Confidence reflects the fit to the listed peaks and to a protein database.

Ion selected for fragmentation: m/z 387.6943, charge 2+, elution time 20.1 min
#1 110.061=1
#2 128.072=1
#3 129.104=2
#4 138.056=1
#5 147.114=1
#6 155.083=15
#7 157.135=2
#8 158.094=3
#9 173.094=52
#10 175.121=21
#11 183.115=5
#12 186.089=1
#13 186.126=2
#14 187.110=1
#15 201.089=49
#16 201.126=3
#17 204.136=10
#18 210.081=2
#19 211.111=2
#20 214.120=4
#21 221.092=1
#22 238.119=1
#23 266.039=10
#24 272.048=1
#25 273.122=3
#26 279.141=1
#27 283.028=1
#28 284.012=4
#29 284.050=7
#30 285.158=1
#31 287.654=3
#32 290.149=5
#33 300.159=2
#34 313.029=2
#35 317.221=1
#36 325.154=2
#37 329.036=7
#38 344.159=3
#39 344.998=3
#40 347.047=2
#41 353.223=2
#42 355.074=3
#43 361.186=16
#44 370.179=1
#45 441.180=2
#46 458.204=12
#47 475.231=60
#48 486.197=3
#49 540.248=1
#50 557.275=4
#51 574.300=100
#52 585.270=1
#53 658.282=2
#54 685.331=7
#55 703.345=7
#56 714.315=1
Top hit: AEVNADR 99%
Mods: none
Chemical formula: C30H51N11O13
Calculated monoisotopic mass: 773.3668 Da
Precursor error: +9.4 ppm
Matched intensity: 77%
Precursor neutral mass: 773.374 Da
Order not shown by the fragments: none
Assignments:
y1-17 158.094
a2 173.094
y1 175.121
int(NA) 186.089
int(VN-28) 186.126
b2 201.089
int(VN) 214.120
y4^2 238.119
y2-17 273.122
y5-17^2 279.141
int(VNA) 285.158
y5^2 287.654
y2 290.149
b3 300.159
y3-17 344.159
y3 361.186
y4-17 458.204
y4 475.231
y5-17 557.275
y5 574.300
y6-18 685.331
y6 703.345

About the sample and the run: In terms of species, the sample is from Homo sapiens. Fragmentation | HCD.